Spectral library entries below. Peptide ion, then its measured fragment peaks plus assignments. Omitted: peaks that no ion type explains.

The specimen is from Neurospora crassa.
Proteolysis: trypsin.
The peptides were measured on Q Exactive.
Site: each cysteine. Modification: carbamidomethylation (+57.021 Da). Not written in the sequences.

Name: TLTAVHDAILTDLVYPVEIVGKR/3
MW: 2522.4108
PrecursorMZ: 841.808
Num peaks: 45
110.072 5 imm H
136.076 22 imm Y
175.119 14 y1
187.144 22 a2
197.129 12 b2-H2O
215.139 12 b2
217.082 5 internal TD
229.118 2 internal DL
253.094 3 internal HD
261.123 3 internal YP
312.155 8 internal LTD-H2O
326.171 10 internal PVE
330.168 8 internal LTD
343.206 2 y3-NH3
360.234 8 y3
369.212 3 b4-H2O
400.751 3 y7(2+)
439.255 9 internal PVEI
442.276 2 y4-NH3
449.279 18 y8(2+)
459.305 9 y4
461.754 2 b9(2+)
509.290 2 b10-H2O(2+)
518.294 4 b10(2+)
530.814 7 y9(2+)
559.811 3 b11-H2O(2+)
572.389 14 y5
617.326 6 b12-H2O(2+)
623.352 3 b6
626.332 5 b12(2+)
701.432 22 y6
738.381 6 b7
791.404 2 b8-H2O
800.500 15 y7
809.416 16 b8
880.518 4 y8-NH3
897.552 100 y8
904.492 7 b9-H2O
922.501 39 b9
1035.581 11 b10
1060.616 42 y9
1159.684 10 y10
1233.639 3 b12-H2O
1251.663 24 b12
1364.744 6 b13
Probability: 0.99